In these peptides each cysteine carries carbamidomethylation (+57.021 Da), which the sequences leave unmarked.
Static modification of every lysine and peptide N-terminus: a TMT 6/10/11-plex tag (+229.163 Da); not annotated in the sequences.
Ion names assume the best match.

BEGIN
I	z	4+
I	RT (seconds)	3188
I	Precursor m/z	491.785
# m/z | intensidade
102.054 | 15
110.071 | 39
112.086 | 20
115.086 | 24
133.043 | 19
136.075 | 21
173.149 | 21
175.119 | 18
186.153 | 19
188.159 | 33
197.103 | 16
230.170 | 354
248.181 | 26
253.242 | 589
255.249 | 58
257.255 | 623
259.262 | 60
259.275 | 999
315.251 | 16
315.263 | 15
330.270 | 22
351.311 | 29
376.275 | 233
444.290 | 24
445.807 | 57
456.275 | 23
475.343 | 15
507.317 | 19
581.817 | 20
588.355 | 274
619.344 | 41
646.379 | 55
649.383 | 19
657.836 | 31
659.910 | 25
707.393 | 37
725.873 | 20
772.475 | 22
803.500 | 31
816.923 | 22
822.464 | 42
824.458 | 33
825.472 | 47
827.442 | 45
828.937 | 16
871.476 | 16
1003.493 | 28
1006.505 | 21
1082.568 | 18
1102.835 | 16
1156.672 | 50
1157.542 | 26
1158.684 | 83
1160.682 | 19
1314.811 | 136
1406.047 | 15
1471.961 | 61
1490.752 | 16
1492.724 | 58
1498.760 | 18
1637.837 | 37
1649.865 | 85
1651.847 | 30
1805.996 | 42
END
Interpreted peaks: imm(R-NH3) at 112.086 | imm(C(cam)) at 133.043 | tag ion at 230.170 | y1 at 376.275 | y3 at 588.355 | b3 at 803.500 | y6-NH3 at 871.476
What it could be:
* TKDICSGRPDK [0.90]
Modifications: only the fixed ones; Monoisotopic mass: 1963.1129 Da; Matched intensity: 19%; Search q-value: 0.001; Protein: Uncharacterized protein (MGAL_10B054671, A0A8B6E647); Measured neutral mass: 1963.111 Da

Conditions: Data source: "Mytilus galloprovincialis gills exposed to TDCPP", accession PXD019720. The sample was obtained from Mytilus galloprovincialis. The sample: run type: fraction series; material: gills; mixed conditions: control, solvent control (acetone) and TDCPP 10 µg/L at 7 and 28 days; extract: high pH reversed-phase peptide fraction; fraction: fraction 6. Proteolysis: trypsin. Measurements were performed with LTQ Orbitrap Elite as the instrument.